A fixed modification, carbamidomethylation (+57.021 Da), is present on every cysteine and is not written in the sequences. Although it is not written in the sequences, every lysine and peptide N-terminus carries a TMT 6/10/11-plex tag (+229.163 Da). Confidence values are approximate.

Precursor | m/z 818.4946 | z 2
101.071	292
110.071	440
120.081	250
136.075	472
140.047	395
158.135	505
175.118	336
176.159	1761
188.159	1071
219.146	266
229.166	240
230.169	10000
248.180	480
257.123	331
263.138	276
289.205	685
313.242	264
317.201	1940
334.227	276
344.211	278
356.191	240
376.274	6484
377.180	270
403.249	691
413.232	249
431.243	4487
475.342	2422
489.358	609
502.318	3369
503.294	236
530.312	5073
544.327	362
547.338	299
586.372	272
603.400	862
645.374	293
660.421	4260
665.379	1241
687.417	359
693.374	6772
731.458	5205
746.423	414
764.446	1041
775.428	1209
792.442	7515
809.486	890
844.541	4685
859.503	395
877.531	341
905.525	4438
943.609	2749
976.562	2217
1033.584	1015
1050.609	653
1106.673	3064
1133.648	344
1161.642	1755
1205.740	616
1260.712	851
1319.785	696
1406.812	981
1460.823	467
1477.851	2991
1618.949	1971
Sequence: SNVYVIAGQVK
Conf.: confident, 99%
PTMs: only the fixed ones
Theoretical neutral mass: 1634.9761 Da
Mass error: -0.9 ppm
Intensity explained: 83%
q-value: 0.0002
Species: Nematostella vectensis
Neutral mass: 1634.975 Da
Ion assignments: immonium Q (101.071), immonium Y (136.075), tag ion (230.169), internal AGQ (257.123), internal VY (263.138), a(1) (289.205), b(1) (317.201), internal AGQV (356.191), y(1) (376.274), internal NVY (377.180), a(2) (403.249), b(2)-18 (413.232), b(2) (431.243), y(2) (475.342), a(3) (502.318), b(3) (530.312), y(3)-17 (586.372), y(3) (603.400), y(4) (660.421), a(4) (665.379), b(4) (693.374), y(5) (731.458), a(5) (764.446), b(5) (792.442), precursor-18^2 (809.486), y(6) (844.541), a(6) (877.531), b(6) (905.525), y(7) (943.609), b(7) (976.562), b(8) (1033.584), y(8) (1106.673), a(9) (1133.648), b(9) (1161.642), y(9) (1205.740), b(10) (1260.712), y(10) (1319.785)

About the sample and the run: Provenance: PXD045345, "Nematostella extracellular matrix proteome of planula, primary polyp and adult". Biological source: Nematostella vectensis. The study defines the extracellular matrix proteome (matrisome) of the sea anemone Nematostella vectensis and how it changes across life stages. Decellularized mesoglea from planula larvae (3 dpf), primary polyps (10 dpf) and adults was analysed in biological triplicates by TMT9plex quantitative proteomics with high pH fractionation. Recorded for this sample: material: decellularized mesoglea (extracellular matrix). Digestion protease: trypsin. The instrument used was Q Exactive.